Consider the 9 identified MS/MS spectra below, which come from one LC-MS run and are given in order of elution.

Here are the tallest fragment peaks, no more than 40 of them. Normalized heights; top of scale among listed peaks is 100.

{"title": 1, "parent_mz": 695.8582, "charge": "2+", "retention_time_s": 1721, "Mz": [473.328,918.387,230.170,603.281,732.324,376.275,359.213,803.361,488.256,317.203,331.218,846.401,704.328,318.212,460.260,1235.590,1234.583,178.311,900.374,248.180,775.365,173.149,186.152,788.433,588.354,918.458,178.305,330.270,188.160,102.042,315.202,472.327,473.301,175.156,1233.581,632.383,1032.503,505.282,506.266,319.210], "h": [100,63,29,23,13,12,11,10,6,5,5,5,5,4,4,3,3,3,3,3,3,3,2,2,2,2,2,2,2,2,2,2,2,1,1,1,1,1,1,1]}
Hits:
1. [TMT6plex]-EEDEADPK[TMT6plex] [99%]
Elemental formula: C53[13C]8H97N11[15N]2O23
Cleavages seen: 7 of 7
Precursor neutral mass: 1389.702 Da
Assigned peaks: 473.328: y2, 918.387: b6, 230.170: cleaved tag, 603.281: b3, 732.324: b4, 376.275: y1, 359.213: b1, 803.361: b5, 488.256: b2, 331.218: a1, 704.328: a4, 460.260: a2, 900.374: b6-H2O, 775.365: a5, 788.433: y5, 588.354: y3, 1032.503: y7

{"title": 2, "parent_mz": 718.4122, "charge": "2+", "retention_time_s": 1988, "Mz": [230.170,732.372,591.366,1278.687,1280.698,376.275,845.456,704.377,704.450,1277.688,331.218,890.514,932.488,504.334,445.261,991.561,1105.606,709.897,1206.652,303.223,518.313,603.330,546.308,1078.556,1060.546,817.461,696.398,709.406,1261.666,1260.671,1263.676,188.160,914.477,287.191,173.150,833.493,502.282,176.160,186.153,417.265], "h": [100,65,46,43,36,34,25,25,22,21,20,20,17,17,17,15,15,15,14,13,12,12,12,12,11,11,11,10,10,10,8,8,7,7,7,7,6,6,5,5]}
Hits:
1. [TMT6plex]-TNTGEISQK[TMT6plex] [99%]
Elemental formula: C55[13C]8H108N14[15N]2O21
Cleavages seen: 8 of 8
Precursor neutral mass: 1434.810 Da
Assigned peaks: 230.170: cleaved tag, 732.372: b5, 591.366: y3, 376.275: y1, 845.456: b6, 704.377: a5, 704.450: y4, 331.218: b1, 890.514: y6, 932.488: b7, 504.334: y2, 445.261: b2, 991.561: y7, 1105.606: y8, 709.897: prec-NH3^2+, 303.223: a1, 518.313: a3, 603.330: b4, 546.308: b3, 1060.546: b8, 817.461: a6, 709.406: prec-H2O^2+, 914.477: b7-H2O, 833.493: y5, 417.265: a2

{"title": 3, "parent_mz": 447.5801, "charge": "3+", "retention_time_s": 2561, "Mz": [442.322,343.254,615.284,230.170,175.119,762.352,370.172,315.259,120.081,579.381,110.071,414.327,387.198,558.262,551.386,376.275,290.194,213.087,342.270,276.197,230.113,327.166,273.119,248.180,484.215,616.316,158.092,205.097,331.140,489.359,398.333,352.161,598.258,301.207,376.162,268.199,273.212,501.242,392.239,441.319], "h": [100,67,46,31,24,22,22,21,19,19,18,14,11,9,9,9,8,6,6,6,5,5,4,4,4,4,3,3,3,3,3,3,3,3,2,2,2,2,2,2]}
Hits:
1. [TMT6plex]-IVHFGGNPDR [99%]
Elemental formula: C57[13C]4H94N17[15N]O16
Cleavages seen: 8 of 9
Precursor neutral mass: 1339.718 Da
Assigned peaks: 442.322: b2, 343.254: b1, 615.284: y6, 230.170: cleaved tag, 175.119: y1, 762.352: y7, 370.172: y3-NH3, 315.259: a1, 120.081: F immonium, 579.381: b3, 110.071: H immonium, 414.327: a2, 387.198: y3, 558.262: y5, 551.386: a3, 290.194: b3^2+, 213.087: PD internal, 273.119: y2-NH3, 484.215: y4-NH3, 158.092: y1-NH3, 205.097: FG internal, 598.258: y6-NH3, 376.162: FGGN internal, 501.242: y4, 392.239: b5^2+

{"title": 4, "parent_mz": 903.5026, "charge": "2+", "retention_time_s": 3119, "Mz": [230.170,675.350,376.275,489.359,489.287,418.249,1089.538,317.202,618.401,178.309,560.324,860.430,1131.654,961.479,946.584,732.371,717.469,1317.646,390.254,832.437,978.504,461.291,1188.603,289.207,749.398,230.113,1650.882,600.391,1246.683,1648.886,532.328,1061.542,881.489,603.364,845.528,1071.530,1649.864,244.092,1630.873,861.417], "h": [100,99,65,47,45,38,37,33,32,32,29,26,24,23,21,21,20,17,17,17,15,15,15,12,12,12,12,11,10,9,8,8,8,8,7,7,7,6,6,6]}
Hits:
1. [TMT6plex]-STAADGQTQVEIK[TMT6plex] [99%]
Elemental formula: C71[13C]8H134N18[15N]2O27
Cleavages seen: 12 of 12
Precursor neutral mass: 1804.991 Da
Assigned peaks: 230.170: cleaved tag, 675.350: b5, 376.275: y1, 489.359: y2, 489.287: b3, 418.249: b2, 1089.538: b9, 317.202: b1, 618.401: y3, 560.324: b4, 860.430: b7, 1131.654: y8, 961.479: b8, 946.584: y6, 732.371: b6, 717.469: y4, 1317.646: b11, 390.254: a2, 832.437: a7, 461.291: a3, 1188.603: b10, 289.207: a1, 230.113: QT internal, 600.391: y3-H2O, 1246.683: y9, 532.328: a4, 1061.542: a9, 845.528: y5, 1071.530: b9-H2O, 244.092: ADG internal

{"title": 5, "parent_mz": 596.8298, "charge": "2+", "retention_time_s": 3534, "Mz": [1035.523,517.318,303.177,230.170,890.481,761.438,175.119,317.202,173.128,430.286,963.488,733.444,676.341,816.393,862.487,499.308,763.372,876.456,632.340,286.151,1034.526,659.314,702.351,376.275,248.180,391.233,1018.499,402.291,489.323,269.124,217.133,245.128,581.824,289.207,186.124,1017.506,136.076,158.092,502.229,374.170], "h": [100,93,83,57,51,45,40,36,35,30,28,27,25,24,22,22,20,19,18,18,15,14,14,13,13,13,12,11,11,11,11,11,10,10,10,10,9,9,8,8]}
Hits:
1. [TMT6plex]-SLSPFEQR [99%]
Elemental formula: C50[13C]4H86N13[15N]O16
Cleavages seen: 6 of 7
Precursor neutral mass: 1191.645 Da
Assigned peaks: 517.318: b3, 303.177: y2, 230.170: cleaved tag, 890.481: b6, 761.438: b5, 175.119: y1, 317.202: b1, 430.286: b2, 733.444: a5, 676.341: y5, 862.487: a6, 499.308: b3-H2O, 763.372: y6, 876.456: y7, 286.151: y2-NH3, 659.314: y5-NH3, 402.291: a2, 489.323: a3, 217.133: PF-CO internal, 245.128: PF internal, 289.207: a1, 158.092: y1-NH3, 502.229: PFEQ internal, 374.170: PFE internal

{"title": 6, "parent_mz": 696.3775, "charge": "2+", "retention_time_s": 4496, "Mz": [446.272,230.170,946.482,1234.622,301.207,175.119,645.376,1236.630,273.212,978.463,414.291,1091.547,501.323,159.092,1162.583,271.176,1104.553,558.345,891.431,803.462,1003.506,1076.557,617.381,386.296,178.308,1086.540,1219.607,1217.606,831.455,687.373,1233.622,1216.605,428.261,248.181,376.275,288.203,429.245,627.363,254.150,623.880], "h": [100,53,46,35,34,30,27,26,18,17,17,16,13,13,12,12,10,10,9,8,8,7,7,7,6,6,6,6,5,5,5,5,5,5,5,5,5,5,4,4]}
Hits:
1. [TMT6plex]-ALSGSWDGTLR [99%]
Elemental formula: C58[13C]4H99N16[15N]O19
Cleavages seen: 10 of 10
Precursor neutral mass: 1390.740 Da
Assigned peaks: 446.272: y4, 230.170: cleaved tag, 946.482: b7, 301.207: b1, 175.119: y1, 645.376: b5, 273.212: a1, 978.463: y9, 414.291: b2, 1091.547: y10, 501.323: b3, 159.092: W immonium, 271.176: y2-NH3, 1104.553: b9, 558.345: b4, 891.431: y8, 803.462: a6, 1003.506: b8, 1076.557: a9, 617.381: a5, 386.296: a2, 1086.540: b9-H2O, 831.455: b6, 687.373: prec-H2O^2+, 428.261: y4-H2O, 288.203: y2, 429.245: y4-NH3, 627.363: b5-H2O

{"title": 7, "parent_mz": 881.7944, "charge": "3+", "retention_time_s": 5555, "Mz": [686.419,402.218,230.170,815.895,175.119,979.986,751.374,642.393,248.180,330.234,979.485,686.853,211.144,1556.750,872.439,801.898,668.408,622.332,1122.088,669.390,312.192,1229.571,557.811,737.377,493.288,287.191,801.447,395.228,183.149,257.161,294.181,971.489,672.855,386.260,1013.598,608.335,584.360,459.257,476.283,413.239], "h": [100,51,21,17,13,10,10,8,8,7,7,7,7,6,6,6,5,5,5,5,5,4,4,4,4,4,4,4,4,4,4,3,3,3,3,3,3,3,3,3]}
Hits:
1. [TMT6plex]-GDPK[TMT6plex]EEEEEELVDPLTTVR [99%]
Elemental formula: C108[13C]8H189N25[15N]2O42
Cleavages seen: 13 of 18
Precursor neutral mass: 2642.361 Da
Assigned peaks: 686.419: y6, 402.218: b2, 230.170: cleaved tag, 815.895: b10^2+, 175.119: y1, 979.986: b13^2+ 13C, 751.374: b9^2+, 979.485: b13^2+, 686.853: b8^2+, 211.144: PL internal, 872.439: b11^2+, 668.408: y6-H2O, 622.332: b7^2+, 669.390: y6-NH3, 312.192: PLT internal, 557.811: b6^2+, 493.288: b5^2+, 287.191: b1, 801.447: y7, 183.149: PL-CO internal, 257.161: y2-NH3, 294.181: PLT-H2O internal, 971.489: PK[TMT6plex]EEEE internal, 1013.598: y9, 584.360: PK[TMT6plex]E internal, 459.257: y4-NH3, 476.283: y4, 413.239: PLTT internal

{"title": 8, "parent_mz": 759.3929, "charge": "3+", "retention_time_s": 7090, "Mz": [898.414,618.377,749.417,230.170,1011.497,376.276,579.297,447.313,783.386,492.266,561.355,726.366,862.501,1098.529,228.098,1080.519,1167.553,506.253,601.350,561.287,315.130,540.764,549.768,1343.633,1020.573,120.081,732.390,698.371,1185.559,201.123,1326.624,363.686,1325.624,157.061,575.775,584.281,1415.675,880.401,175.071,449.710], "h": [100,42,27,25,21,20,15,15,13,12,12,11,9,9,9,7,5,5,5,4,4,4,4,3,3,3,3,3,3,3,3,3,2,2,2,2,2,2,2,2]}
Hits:
1. [TMT6plex]-FDSFGDLSSASAIMGNAK[TMT6plex] [99%]
Elemental formula: C94[13C]8H160N22[15N]2O32S
Cleavages seen: 16 of 17
Precursor neutral mass: 2275.157 Da
Assigned peaks: 898.414: b6, 618.377: y4, 749.417: y5, 230.170: cleaved tag, 1011.497: b7, 376.276: y1, 579.297: b3, 447.313: y2, 783.386: b5, 492.266: b2, 561.355: y3, 726.366: b4, 862.501: y6, 1098.529: b8, 1080.519: b8-H2O, 1167.553: b9-H2O, 601.350: y4-NH3, 561.287: b3-H2O, 1343.633: b11, 1020.573: y8, 120.081: F immonium, 732.390: y5-NH3, 698.371: a4, 1185.559: b9, 201.123: LS internal, 1326.624: b11-H2O 13C, 1325.624: b11-H2O, 157.061: SS-H2O internal, 880.401: b6-H2O, 175.071: SS internal

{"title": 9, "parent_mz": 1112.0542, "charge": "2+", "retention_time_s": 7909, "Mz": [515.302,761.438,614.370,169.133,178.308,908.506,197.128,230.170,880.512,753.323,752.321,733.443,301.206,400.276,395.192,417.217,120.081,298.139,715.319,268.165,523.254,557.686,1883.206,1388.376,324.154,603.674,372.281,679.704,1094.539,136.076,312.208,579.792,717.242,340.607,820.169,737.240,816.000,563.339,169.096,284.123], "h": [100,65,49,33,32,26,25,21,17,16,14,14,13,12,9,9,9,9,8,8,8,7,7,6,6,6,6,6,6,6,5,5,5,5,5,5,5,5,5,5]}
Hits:
1. [TMT6plex]-AVDVFFPPEAQNDFPVAM [90%]
Elemental formula: C101[13C]4H152N21[15N]O29S
Cleavages seen: 7 of 17
Precursor neutral mass: 2222.094 Da
Assigned peaks: 515.302: b3, 761.438: b5, 614.370: b4, 169.133: PV-CO internal, 908.506: b6, 197.128: PV internal, 230.170: cleaved tag, 880.512: a6, 733.443: a5, 301.206: b1, 400.276: b2, 395.192: PPEA internal, 417.217: y4, 120.081: F immonium, 298.139: PEA internal, 268.165: PVA internal, 523.254: PPEAQ internal, 324.154: PPE internal, 372.281: a2

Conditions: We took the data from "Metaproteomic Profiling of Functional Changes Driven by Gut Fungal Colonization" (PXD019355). Species: Mus musculus. Recorded for this sample: material: jejunal tissue. The digest was prepared with trypsin. The peptide ions were fragmented by HCD; the mass spectrometer was Orbitrap Fusion Lumos.